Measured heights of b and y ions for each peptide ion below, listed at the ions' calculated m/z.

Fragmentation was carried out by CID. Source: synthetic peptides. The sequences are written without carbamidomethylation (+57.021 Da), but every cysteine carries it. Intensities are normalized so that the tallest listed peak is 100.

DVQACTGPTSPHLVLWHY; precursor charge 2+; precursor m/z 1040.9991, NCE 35
pico 319.140 intens. 24 [y2]
pico 343.161 intens. 16 [b3]
pico 414.198 intens. 23 [b4]
pico 505.219 intens. 25 [y3]
pico 574.229 intens. 12 [b5]
pico 576.303 intens. 1 [y9++]
pico 618.303 intens. 46 [y4]
pico 626.275 intens. 3 [b12++]
pico 675.277 intens. 11 [b6]
pico 675.354 intens. 11 [y11++]
pico 703.864 intens. 6 [y12++]
pico 717.372 intens. 31 [y5]
pico 732.298 intens. 14 [b7]
pico 732.351 intens. 14 [b14++]
pico 754.388 intens. 18 [y13++]
pico 788.893 intens. 3 [b15++]
pico 829.351 intens. 3 [b8]
pico 830.456 intens. 21 [y6]
pico 834.404 intens. 39 [y14++]
pico 869.922 intens. 63 [y15++]
pico 881.933 intens. 5 [b16++]
pico 930.399 intens. 7 [b9]
pico 933.951 intens. 29 [y16++]
pico 950.462 intens. 100 [b17++]
pico 967.515 intens. 17 [y7]
pico 983.486 intens. 53 [y17++]
pico 1017.431 intens. 12 [b10]
pico 1064.568 intens. 93 [y8]
pico 1114.483 intens. 1 [b11]
pico 1151.600 intens. 43 [y9]
pico 1251.542 intens. 17 [b12]
pico 1252.647 intens. 16 [y10]
pico 1349.700 intens. 93 [y11]
pico 1364.626 intens. 35 [b13]
pico 1406.722 intens. 100 [y12]
pico 1463.695 intens. 67 [b14]
pico 1507.769 intens. 62 [y13]
pico 1576.779 intens. 33 [b15]
pico 1667.800 intens. 21 [y14]
pico 1738.837 intens. 14 [y15]
pico 1762.858 intens. 34 [b16]
pico 1866.896 intens. 1 [y16]

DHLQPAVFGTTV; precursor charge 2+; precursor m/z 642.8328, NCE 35
pico 219.134 intens. 6 [y2]
pico 253.093 intens. 2 [b2]
pico 320.182 intens. 1 [y3]
pico 366.177 intens. 3 [b3]
pico 377.203 intens. 3 [y4]
pico 381.201 intens. 1 [b7++]
pico 454.735 intens. 1 [b8++]
pico 483.246 intens. 2 [b9++]
pico 494.236 intens. 40 [b4]
pico 524.271 intens. 83 [y5]
pico 533.769 intens. 11 [b10++]
pico 584.293 intens. 29 [b11++]
pico 591.289 intens. 2 [b5]
pico 623.340 intens. 7 [y6]
pico 662.326 intens. 7 [b6]
pico 694.377 intens. 1 [y7]
pico 761.394 intens. 100 [b7]
pico 791.430 intens. 46 [y8]
pico 908.462 intens. 24 [b8]
pico 919.488 intens. 2 [y9]
pico 965.484 intens. 4 [b9]
pico 1032.572 intens. 1 [y10]
pico 1066.532 intens. 21 [b10]
pico 1167.579 intens. 1 [b11]
pico 1169.631 intens. 1 [y11]

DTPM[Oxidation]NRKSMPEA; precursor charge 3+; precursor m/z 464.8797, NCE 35
pico 217.082 intens. 10 [b2]
pico 219.098 intens. 1 [y2]
pico 314.135 intens. 1 [b3]
pico 316.150 intens. 3 [y3]
pico 366.161 intens. 1 [b6++]
pico 430.208 intens. 21 [b7++]
pico 447.191 intens. 18 [y4]
pico 466.735 intens. 1 [y8++]
pico 473.724 intens. 1 [b8++]
pico 534.223 intens. 1 [y5]
pico 539.244 intens. 6 [b9++]
pico 540.252 intens. 6 [y9++]
pico 575.213 intens. 5 [b5]
pico 587.771 intens. 4 [b10++]
pico 588.779 intens. 100 [y10++]
pico 639.302 intens. 2 [y11++]
pico 652.292 intens. 75 [b11++]
pico 662.318 intens. 2 [y6]
pico 731.314 intens. 1 [b6]
pico 818.419 intens. 1 [y7]
pico 859.409 intens. 1 [b7]
pico 932.462 intens. 1 [y8]
pico 946.441 intens. 1 [b8]
pico 1079.497 intens. 1 [y9]
pico 1176.550 intens. 1 [y10]

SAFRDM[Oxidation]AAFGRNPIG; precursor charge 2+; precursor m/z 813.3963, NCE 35
pico 286.176 intens. 1 [y3]
pico 306.145 intens. 1 [b3]
pico 398.176 intens. 1 [b7++]
pico 400.219 intens. 2 [y4]
pico 416.227 intens. 1 [y8++]
pico 433.695 intens. 1 [b8++]
pico 462.246 intens. 3 [b4]
pico 507.229 intens. 1 [b9++]
pico 525.263 intens. 1 [y10++]
pico 556.320 intens. 3 [y5]
pico 577.273 intens. 24 [b5]
pico 582.777 intens. 2 [y11++]
pico 613.342 intens. 10 [y6]
pico 613.790 intens. 10 [b11++]
pico 660.828 intens. 2 [y12++]
pico 670.812 intens. 15 [b12++]
pico 724.308 intens. 10 [b6]
pico 734.362 intens. 2 [y13++]
pico 760.410 intens. 5 [y7]
pico 775.880 intens. 7 [b14++]
pico 795.345 intens. 100 [b7]
pico 831.447 intens. 3 [y8]
pico 866.383 intens. 2 [b8]
pico 902.484 intens. 2 [y9]
pico 1013.451 intens. 3 [b9]
pico 1049.520 intens. 16 [y10]
pico 1070.472 intens. 1 [b10]
pico 1164.547 intens. 2 [y11]
pico 1226.573 intens. 1 [b11]
pico 1320.648 intens. 1 [y12]
pico 1340.616 intens. 1 [b12]

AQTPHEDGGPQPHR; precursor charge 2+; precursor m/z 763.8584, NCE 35
pico 301.151 intens. 4 [b3]
pico 312.178 intens. 1 [y2]
pico 374.696 intens. 1 [y7++]
pico 398.203 intens. 1 [b4]
pico 409.231 intens. 19 [y3]
pico 447.191 intens. 1 [b9++]
pico 496.731 intens. 1 [y9++]
pico 535.262 intens. 3 [b5]
pico 537.289 intens. 1 [y4]
pico 559.747 intens. 1 [b11++]
pico 565.260 intens. 25 [y10++]
pico 608.273 intens. 1 [b12++]
pico 613.787 intens. 100 [y11++]
pico 634.342 intens. 6 [y5]
pico 664.305 intens. 32 [b6]
pico 664.311 intens. 32 [y12++]
pico 676.803 intens. 1 [b13++]
pico 691.363 intens. 5 [y6]
pico 728.340 intens. 2 [y13++]
pico 748.385 intens. 43 [y7]
pico 779.332 intens. 20 [b7]
pico 836.353 intens. 3 [b8]
pico 863.412 intens. 17 [y8]
pico 893.375 intens. 4 [b9]
pico 990.428 intens. 1 [b10]
pico 992.454 intens. 15 [y9]
pico 1118.486 intens. 17 [b11]
pico 1129.513 intens. 7 [y10]
pico 1215.539 intens. 1 [b12]
pico 1226.566 intens. 25 [y11]
pico 1327.614 intens. 3 [y12]
pico 1352.598 intens. 7 [b13]

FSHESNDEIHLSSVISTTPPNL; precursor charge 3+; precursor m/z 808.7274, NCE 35
pico 235.108 intens. 1 [b2]
pico 246.145 intens. 1 [y2]
pico 251.108 intens. 1 [b4++]
pico 343.198 intens. 8 [y3]
pico 372.167 intens. 1 [b3]
pico 409.159 intens. 1 [b7++]
pico 440.250 intens. 100 [y4]
pico 473.680 intens. 1 [b8++]
pico 501.209 intens. 1 [b4]
pico 530.223 intens. 1 [b9++]
pico 541.298 intens. 12 [y5]
pico 588.241 intens. 1 [b5]
pico 598.752 intens. 2 [b10++]
pico 642.346 intens. 3 [y6]
pico 655.294 intens. 6 [b11++]
pico 683.372 intens. 1 [y13++]
pico 698.810 intens. 1 [b12++]
pico 702.284 intens. 1 [b6]
pico 729.378 intens. 14 [y7]
pico 742.326 intens. 3 [b13++]
pico 804.436 intens. 1 [y15++]
pico 817.311 intens. 1 [b7]
pico 842.462 intens. 3 [y8]
pico 848.402 intens. 43 [b15++]
pico 861.949 intens. 1 [y16++]
pico 891.918 intens. 8 [b16++]
pico 941.530 intens. 1 [y9]
pico 942.442 intens. 23 [b17++]
pico 946.354 intens. 1 [b8]
pico 962.487 intens. 5 [y18++]
pico 1028.562 intens. 2 [y10]
pico 1041.492 intens. 10 [b19++]
pico 1059.438 intens. 2 [b9]
pico 1090.019 intens. 2 [b20++]
pico 1115.594 intens. 2 [y11]
pico 1139.053 intens. 1 [y21++]
pico 1147.040 intens. 3 [b21++]
pico 1196.497 intens. 1 [b10]
pico 1228.678 intens. 1 [y12]
pico 1309.581 intens. 1 [b11]
pico 1365.737 intens. 1 [y13]
pico 1396.613 intens. 1 [b12]
pico 1483.645 intens. 1 [b13]
pico 1582.713 intens. 1 [b14]
pico 1984.925 intens. 1 [b18]

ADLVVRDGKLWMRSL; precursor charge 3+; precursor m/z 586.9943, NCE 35
pico 187.071 intens. 6 [b2]
pico 188.121 intens. 1 [y3++]
pico 219.134 intens. 3 [y2]
pico 300.155 intens. 31 [b3]
pico 346.681 intens. 3 [y5++]
pico 375.235 intens. 9 [y3]
pico 385.214 intens. 30 [b7++]
pico 399.224 intens. 16 [b4]
pico 403.223 intens. 14 [y6++]
pico 467.271 intens. 7 [y7++]
pico 477.772 intens. 8 [b9++]
pico 495.781 intens. 82 [y8++]
pico 498.292 intens. 25 [b5]
pico 506.276 intens. 57 [y4]
pico 534.314 intens. 86 [b10++]
pico 553.295 intens. 13 [y9++]
pico 627.354 intens. 11 [b11++]
pico 631.345 intens. 15 [y10++]
pico 654.393 intens. 7 [b6]
pico 680.880 intens. 80 [y11++]
pico 692.355 intens. 100 [y5]
pico 730.414 intens. 82 [y12++]
pico 769.420 intens. 71 [b7]
pico 786.956 intens. 77 [y13++]
pico 805.439 intens. 52 [y6]
pico 814.440 intens. 24 [b14++]
pico 826.442 intens. 21 [b8]
pico 844.469 intens. 18 [y14++]
pico 933.534 intens. 2 [y7]
pico 954.537 intens. 27 [b9]
pico 990.555 intens. 5 [y8]
pico 1067.621 intens. 1 [b10]
pico 1105.582 intens. 1 [y9]
pico 1253.700 intens. 1 [b11]
pico 1384.741 intens. 1 [b12]

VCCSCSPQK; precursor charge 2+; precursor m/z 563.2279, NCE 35
pico 230.132 intens. 1 [y4++]
pico 260.106 intens. 18 [b2]
pico 310.147 intens. 1 [y5++]
pico 372.224 intens. 8 [y3]
pico 420.137 intens. 8 [b3]
pico 433.678 intens. 10 [y7++]
pico 459.256 intens. 11 [y4]
pico 507.169 intens. 6 [b4]
pico 513.694 intens. 57 [y8++]
pico 619.287 intens. 9 [y5]
pico 706.319 intens. 19 [y6]
pico 754.232 intens. 8 [b6]
pico 866.349 intens. 100 [y7]
pico 979.343 intens. 6 [b8]
pico 1026.380 intens. 2 [y8]

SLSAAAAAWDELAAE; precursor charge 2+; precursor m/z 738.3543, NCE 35
pico 219.098 intens. 7 [y2]
pico 288.155 intens. 1 [b3]
pico 290.135 intens. 5 [y3]
pico 359.193 intens. 2 [b4]
pico 403.219 intens. 4 [y4]
pico 430.230 intens. 5 [b5]
pico 501.267 intens. 16 [b6]
pico 532.261 intens. 6 [y5]
pico 572.304 intens. 48 [b7]
pico 643.341 intens. 39 [b8]
pico 647.288 intens. 56 [y6]
pico 829.420 intens. 50 [b9]
pico 833.368 intens. 83 [y7]
pico 904.405 intens. 100 [y8]
pico 944.447 intens. 7 [b10]
pico 975.442 intens. 36 [y9]
pico 1046.479 intens. 18 [y10]
pico 1073.490 intens. 9 [b11]
pico 1117.516 intens. 10 [y11]
pico 1186.574 intens. 17 [b12]
pico 1188.553 intens. 4 [y12]
pico 1257.611 intens. 35 [b13]
pico 1275.585 intens. 1 [y13]
pico 1328.648 intens. 22 [b14]
pico 1388.669 intens. 1 [y14]

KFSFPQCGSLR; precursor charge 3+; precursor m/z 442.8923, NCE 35
pico 175.119 intens. 3 [y1]
pico 182.105 intens. 1 [b3++]
pico 188.121 intens. 1 [y3++]
pico 216.632 intens. 1 [y4++]
pico 276.171 intens. 5 [b2]
pico 288.203 intens. 7 [y2]
pico 296.647 intens. 39 [y5++]
pico 304.166 intens. 12 [b5++]
pico 360.677 intens. 3 [y6++]
pico 363.203 intens. 7 [b3]
pico 368.195 intens. 70 [b6++]
pico 375.235 intens. 10 [y3]
pico 409.203 intens. 74 [y7++]
pico 432.257 intens. 93 [y4]
pico 448.210 intens. 4 [b7++]
pico 476.721 intens. 11 [b8++]
pico 482.737 intens. 10 [y8++]
pico 510.271 intens. 73 [b4]
pico 520.237 intens. 4 [b9++]
pico 526.253 intens. 5 [y9++]
pico 576.779 intens. 3 [b10++]
pico 592.287 intens. 100 [y5]
pico 599.787 intens. 5 [y10++]
pico 607.324 intens. 11 [b5]
pico 720.346 intens. 7 [y6]
pico 735.382 intens. 18 [b6]
pico 817.398 intens. 1 [y7]
pico 895.413 intens. 1 [b7]
pico 952.435 intens. 1 [b8]
pico 1051.499 intens. 1 [y9]

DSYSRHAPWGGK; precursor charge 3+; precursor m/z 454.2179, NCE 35
pico 147.113 intens. 3 [y1]
pico 203.066 intens. 8 [b2]
pico 204.134 intens. 1 [y2]
pico 224.121 intens. 1 [y4++]
pico 261.156 intens. 8 [y3]
pico 272.648 intens. 37 [y5++]
pico 305.135 intens. 1 [b5++]
pico 308.166 intens. 15 [y6++]
pico 366.130 intens. 4 [b3]
pico 373.664 intens. 57 [b6++]
pico 376.696 intens. 5 [y7++]
pico 409.183 intens. 100 [b7++]
pico 447.235 intens. 10 [y4]
pico 453.162 intens. 1 [b4]
pico 498.262 intens. 38 [y9++]
pico 544.288 intens. 99 [y5]
pico 550.749 intens. 5 [b9++]
pico 579.794 intens. 66 [y10++]
pico 607.771 intens. 29 [b11++]
pico 609.263 intens. 11 [b5]
pico 615.325 intens. 17 [y6]
pico 623.310 intens. 7 [y11++]
pico 746.322 intens. 17 [b6]
pico 752.384 intens. 1 [y7]
pico 817.359 intens. 14 [b7]
pico 914.411 intens. 1 [b8]

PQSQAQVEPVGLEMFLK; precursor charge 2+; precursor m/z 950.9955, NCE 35
pico 313.151 intens. 6 [b3]
pico 407.265 intens. 6 [y3]
pico 441.209 intens. 9 [b4]
pico 512.246 intens. 12 [b5]
pico 517.291 intens. 1 [y9++]
pico 538.306 intens. 9 [y4]
pico 581.812 intens. 1 [y10++]
pico 631.347 intens. 1 [y11++]
pico 640.305 intens. 14 [b6]
pico 667.348 intens. 11 [y5]
pico 695.376 intens. 2 [y12++]
pico 739.373 intens. 33 [b7]
pico 780.432 intens. 4 [y6]
pico 837.454 intens. 29 [y7]
pico 838.440 intens. 14 [y15++]
pico 868.416 intens. 43 [b8]
pico 902.469 intens. 3 [y16++]
pico 936.522 intens. 7 [y8]
pico 965.469 intens. 1 [b9]
pico 1033.575 intens. 100 [y9]
pico 1064.537 intens. 11 [b10]
pico 1121.559 intens. 4 [b11]
pico 1162.618 intens. 69 [y10]
pico 1234.643 intens. 8 [b12]
pico 1261.686 intens. 38 [y11]
pico 1363.685 intens. 8 [b13]
pico 1389.745 intens. 21 [y12]
pico 1460.782 intens. 18 [y13]
pico 1494.726 intens. 3 [b14]
pico 1588.840 intens. 2 [y14]
pico 1641.794 intens. 4 [b15]
pico 1675.872 intens. 20 [y15]
pico 1754.878 intens. 4 [b16]